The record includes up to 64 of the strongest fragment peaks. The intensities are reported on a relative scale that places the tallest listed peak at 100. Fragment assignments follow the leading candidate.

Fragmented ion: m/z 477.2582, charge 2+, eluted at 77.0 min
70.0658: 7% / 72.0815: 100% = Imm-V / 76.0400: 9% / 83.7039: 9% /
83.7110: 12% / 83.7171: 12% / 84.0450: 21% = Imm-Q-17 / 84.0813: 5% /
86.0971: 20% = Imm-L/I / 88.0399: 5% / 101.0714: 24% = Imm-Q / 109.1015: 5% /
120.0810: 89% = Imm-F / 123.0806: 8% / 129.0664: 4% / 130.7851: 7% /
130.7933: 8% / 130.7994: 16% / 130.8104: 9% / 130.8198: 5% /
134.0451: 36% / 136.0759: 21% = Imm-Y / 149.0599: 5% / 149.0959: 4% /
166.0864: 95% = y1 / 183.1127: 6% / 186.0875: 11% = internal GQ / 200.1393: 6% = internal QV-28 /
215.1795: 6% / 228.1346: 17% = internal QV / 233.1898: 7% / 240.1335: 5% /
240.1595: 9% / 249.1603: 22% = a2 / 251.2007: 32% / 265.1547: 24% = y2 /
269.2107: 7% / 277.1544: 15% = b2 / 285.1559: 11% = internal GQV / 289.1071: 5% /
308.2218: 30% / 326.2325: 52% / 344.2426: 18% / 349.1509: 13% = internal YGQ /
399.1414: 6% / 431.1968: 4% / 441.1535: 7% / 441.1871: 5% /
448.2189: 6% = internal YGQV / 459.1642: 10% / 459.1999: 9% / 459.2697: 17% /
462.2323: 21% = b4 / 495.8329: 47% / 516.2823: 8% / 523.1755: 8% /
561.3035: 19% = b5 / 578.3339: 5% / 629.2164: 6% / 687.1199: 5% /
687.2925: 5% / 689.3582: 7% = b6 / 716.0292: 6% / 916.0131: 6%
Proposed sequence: LYGQVQVF, 0.99
Elemental formula: C46H68N10O12; Theoretical neutral mass: 952.5018 Da; Precursor error: +0.0 ppm; Backbone bonds with an ion: 5 of 7; Protein: Polynucleotide 5'-hydroxyl-kinase NOL9 (NOL9, Q5SY16); Observed mass: 952.502 Da

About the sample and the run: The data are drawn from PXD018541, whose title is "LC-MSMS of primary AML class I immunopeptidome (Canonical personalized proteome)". The sample derives from Homo sapiens. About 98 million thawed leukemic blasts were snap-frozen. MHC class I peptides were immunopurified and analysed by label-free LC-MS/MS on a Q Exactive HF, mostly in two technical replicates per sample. Conditions of this sample: material: leukemic blasts; clinical group: acute myeloid leukemia; extract: MHC class I peptides. The spectra come from peptides that were not subjected to protease digestion. The instrument was Q Exactive HF.